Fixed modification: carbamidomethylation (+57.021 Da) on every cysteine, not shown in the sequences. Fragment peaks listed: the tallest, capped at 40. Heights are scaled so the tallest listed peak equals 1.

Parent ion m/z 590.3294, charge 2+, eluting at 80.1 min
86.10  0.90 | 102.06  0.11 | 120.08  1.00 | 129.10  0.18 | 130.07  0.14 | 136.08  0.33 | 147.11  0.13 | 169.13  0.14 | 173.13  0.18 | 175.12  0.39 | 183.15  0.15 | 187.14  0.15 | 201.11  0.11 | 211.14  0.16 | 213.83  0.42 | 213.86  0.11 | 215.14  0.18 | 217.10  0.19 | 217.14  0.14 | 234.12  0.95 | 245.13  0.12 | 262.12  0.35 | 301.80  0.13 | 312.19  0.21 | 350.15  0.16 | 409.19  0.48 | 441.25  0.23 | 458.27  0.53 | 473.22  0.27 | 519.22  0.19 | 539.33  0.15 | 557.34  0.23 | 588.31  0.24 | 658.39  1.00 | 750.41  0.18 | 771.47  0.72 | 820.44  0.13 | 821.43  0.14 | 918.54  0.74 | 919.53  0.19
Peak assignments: 175.12 (y1) | 458.27 (y4) | 557.34 (y5) | 658.39 (y6) | 771.47 (y7) | 918.54 (y8) | 262.12 (b2) | 409.19 (b3) | 441.25 (y4-NH3) | 539.33 (y5-H2O) | 234.12 (a2) | 187.14 (int LT-CO) | 215.14 (int LT) | 86.10 (immonium L/I) | 120.08 (immonium F)
Sequences that fit: {"NFFLTVPVSR": "99%"}
Calculated mass: 1178.6448 Da; Explained intensity: 64%; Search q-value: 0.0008; Observed mass: 1178.644 Da; Stretches of unproven order: N1-F2, P7-S9

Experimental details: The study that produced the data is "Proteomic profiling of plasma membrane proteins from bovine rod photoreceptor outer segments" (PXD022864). Organisms in this study: Bos taurus and Mus musculus. Proteomic profiling of photoreceptor outer segment plasma membrane proteins using label-free quantitation. These runs are mouse retina serial sections (protein distribution across retinal layers) and mouse rod outer segment absolute quantification runs. Sample conditions: material: retina serial section; section number: 3. Peptides were produced with trypsin as the protease. Mass spectrometer: Q Exactive HF. Fragmentation method: HCD.